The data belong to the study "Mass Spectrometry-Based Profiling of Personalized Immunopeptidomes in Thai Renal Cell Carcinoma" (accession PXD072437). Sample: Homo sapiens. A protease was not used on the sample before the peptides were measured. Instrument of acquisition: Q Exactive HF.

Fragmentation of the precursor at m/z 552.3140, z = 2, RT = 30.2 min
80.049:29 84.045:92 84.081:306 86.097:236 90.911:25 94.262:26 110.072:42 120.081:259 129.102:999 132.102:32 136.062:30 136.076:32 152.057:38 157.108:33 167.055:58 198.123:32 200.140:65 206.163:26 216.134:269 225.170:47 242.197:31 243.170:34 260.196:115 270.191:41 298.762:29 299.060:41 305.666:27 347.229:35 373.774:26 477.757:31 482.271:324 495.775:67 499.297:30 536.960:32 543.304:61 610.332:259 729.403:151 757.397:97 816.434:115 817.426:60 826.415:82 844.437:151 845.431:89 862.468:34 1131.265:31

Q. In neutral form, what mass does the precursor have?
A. 1102.613 Da, found by subtracting 1.00728 from the m/z and multiplying the difference by 2.

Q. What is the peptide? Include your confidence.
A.
  RLPDQFSKL	99%

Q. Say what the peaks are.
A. {"b4": 482.271, "Imm-K-NH3": 84.081, "int(SK)": 216.134, "b5": 610.332, "Imm-F": 120.081, "Imm-L/I": 86.097, "a6": 729.403, "b7": 844.437, "y7-H2O": 816.434, "y2": 260.196, "b6": 757.397, "Imm-Q-NH3": 84.045, "b7-H2O": 826.415, "prec-H2O++": 543.304, "b2": 270.191, "y3": 347.229, "y2-NH3": 243.170, "y1": 132.102, "int(SK-H2O)": 198.123, "a2": 242.197, "b8-H2O++": 477.757, "b5++": 305.666}